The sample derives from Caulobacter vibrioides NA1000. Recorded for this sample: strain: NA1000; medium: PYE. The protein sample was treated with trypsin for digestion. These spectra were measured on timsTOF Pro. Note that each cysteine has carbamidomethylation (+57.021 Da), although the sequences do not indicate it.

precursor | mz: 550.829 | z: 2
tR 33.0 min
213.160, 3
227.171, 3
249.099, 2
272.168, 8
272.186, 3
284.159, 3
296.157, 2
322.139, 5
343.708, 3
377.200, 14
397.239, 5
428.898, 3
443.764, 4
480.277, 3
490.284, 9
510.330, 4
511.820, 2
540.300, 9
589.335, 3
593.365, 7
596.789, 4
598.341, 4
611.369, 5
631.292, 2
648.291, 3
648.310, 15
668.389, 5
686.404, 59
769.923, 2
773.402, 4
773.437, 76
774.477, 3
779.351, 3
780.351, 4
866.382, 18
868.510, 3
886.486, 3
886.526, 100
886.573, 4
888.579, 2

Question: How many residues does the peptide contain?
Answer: Residue count: 10.

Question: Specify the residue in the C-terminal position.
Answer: K = lysine.

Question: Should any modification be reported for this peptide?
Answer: The answer is no.

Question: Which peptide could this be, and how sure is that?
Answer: TILSPVITEK (99%)

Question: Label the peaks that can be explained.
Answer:
y3	377.200
y4	490.284
y6	686.404
y6 2+	343.708
y7	773.437
y8	886.526
y8 2+	443.764
b6	611.369
y6-H2O	668.389
y8-H2O	868.510
b4-H2O	397.239
b6-H2O	593.365
VI internal	213.160
SPV internal	284.159
PVITE internal	540.300

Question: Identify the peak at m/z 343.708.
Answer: The peak at m/z 343.708 comes from y6 2+, that is, the last 6 residues (PVITEK), charge 2+.

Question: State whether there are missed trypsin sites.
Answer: No missed cleavages.